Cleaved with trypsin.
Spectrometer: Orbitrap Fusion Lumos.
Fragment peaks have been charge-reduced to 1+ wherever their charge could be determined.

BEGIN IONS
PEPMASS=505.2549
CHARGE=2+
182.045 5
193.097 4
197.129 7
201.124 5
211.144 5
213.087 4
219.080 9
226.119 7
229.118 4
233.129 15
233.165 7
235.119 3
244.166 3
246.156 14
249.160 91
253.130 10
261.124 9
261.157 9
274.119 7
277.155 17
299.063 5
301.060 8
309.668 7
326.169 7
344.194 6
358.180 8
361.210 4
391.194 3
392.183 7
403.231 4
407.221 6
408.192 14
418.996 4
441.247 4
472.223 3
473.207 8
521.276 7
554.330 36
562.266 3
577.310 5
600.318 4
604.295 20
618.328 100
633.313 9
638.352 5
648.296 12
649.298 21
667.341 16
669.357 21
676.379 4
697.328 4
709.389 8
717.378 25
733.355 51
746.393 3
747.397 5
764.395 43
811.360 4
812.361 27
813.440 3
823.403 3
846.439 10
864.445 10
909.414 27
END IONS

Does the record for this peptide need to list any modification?
Modified: yes (oxidation on M6).

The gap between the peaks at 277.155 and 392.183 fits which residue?
The residue matching the gap of 115.028 is aspartate (D), residue mass 115.027.

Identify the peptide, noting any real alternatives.
YLDPLM(ox)NK
P(correct): 99%

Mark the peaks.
{"y2": 261.157, "y3": 408.192, "y4": 521.276, "y5": 618.328, "y5 2+": 309.668, "y6": 733.355, "y7": 846.439, "b2": 277.155, "b3": 392.183, "y3-CH4SO": 344.194, "y5-CH4SO": 554.330, "y6-CH4SO": 669.357, "y6-H2O 2+": 358.180, "a2": 249.160, "LDP internal": 326.169, "PLM(ox)N internal": 472.223, "DPLM(ox) internal": 473.207}

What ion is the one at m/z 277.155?
Peak at m/z 277.155, assigned b2: the first 2 residues (YL), charge 1+.

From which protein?
Importin subunit beta-4 (KAP123, P40069), residues 478 to 485.